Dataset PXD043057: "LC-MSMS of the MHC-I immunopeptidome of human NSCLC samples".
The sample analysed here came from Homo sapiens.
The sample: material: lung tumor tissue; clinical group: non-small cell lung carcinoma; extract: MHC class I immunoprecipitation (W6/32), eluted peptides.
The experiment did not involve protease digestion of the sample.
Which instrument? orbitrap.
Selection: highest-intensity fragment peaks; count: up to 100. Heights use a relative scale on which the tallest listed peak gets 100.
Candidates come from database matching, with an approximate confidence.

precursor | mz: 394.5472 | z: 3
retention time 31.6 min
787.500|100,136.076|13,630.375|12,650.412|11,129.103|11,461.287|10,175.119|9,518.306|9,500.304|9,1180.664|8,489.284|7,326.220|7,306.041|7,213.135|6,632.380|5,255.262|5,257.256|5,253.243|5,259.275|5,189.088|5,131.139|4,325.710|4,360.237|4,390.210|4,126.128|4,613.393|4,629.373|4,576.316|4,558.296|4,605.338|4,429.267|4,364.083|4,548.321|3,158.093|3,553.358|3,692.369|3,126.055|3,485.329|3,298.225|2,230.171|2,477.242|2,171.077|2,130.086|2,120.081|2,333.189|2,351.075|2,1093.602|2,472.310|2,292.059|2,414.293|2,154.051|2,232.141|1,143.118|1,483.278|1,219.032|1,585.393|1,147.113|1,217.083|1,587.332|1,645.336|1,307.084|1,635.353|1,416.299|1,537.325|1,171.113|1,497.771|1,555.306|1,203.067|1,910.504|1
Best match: SESDLPHRKL (0.90)
Modifications: none
Molecular formula: C50H84N16O17
Monoisotopic mass: 1180.6200 Da
Error: -0.2 ppm
Intensity explained: 8%
Bonds covered: 4 of 9
From protein: LIM and calponin homology domains-containing protein 1 (LIMCH1, Q9UPQ0)
Protein positions: 233-242
Species: Homo sapiens
Neutral mass: 1180.620 Da
Residues whose order the peaks leave open: S1-E2, S3-L5, R8-L10
Identified fragments: {"189.088": "a2", "217.083": "b2", "325.710": "y5(2+)", "416.299": "y3", "483.278": "y8(2+)", "553.358": "y4", "650.412": "y5"}